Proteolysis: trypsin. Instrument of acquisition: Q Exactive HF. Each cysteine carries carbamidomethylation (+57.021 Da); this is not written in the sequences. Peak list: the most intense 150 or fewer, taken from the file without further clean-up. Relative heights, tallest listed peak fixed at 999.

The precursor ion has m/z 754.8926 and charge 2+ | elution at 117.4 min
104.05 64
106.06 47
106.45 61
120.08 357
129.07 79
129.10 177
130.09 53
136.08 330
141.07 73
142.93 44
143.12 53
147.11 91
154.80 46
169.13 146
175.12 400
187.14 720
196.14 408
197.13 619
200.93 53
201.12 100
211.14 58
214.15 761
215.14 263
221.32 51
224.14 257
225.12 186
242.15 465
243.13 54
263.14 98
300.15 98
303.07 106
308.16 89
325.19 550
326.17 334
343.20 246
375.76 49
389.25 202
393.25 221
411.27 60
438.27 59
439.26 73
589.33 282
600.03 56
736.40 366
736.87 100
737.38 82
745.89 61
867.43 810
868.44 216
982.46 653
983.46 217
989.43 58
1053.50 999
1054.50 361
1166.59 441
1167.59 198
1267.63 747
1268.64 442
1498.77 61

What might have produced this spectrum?
QLTIADMFAETIR, probability 99%

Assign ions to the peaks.
1053.50 is y9 | 867.43 is y7 | 214.15 is a2 | 1267.63 is y11 | 187.14 is internal-LT-CO | 982.46 is y8 | 197.13 is internal-LT-H2O | 325.19 is b3-H2O | 242.15 is b2 | 1268.64 is y11+i | 1166.59 is y10 | 175.12 is y1 | 736.40 is y6 | 1054.50 is y9+i | 120.08 is Imm-F | 326.17 is b3-NH3 | 589.33 is y5 | 215.14 is internal-LT | 224.14 is b2-H2O | 343.20 is b3 | 983.46 is y8+i | 868.44 is y7+i | 389.25 is y3 | 1167.59 is y10+i | 225.12 is b2-NH3 | 300.15 is internal-IAD | 439.26 is b4-NH3 | 104.05 is Imm-M | 745.89 is parent-H2O(2+) | 438.27 is b4-H2O

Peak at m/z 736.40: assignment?
mz=736.40; ion=y6; description=the last 6 residues (FAETIR), charge 1+

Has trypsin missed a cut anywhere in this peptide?
No, none.

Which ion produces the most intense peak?
The peak at m/z 1053.50 comes from y9, that is, the last 9 residues (ADMFAETIR), charge 1+.

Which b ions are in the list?
b2 and b3.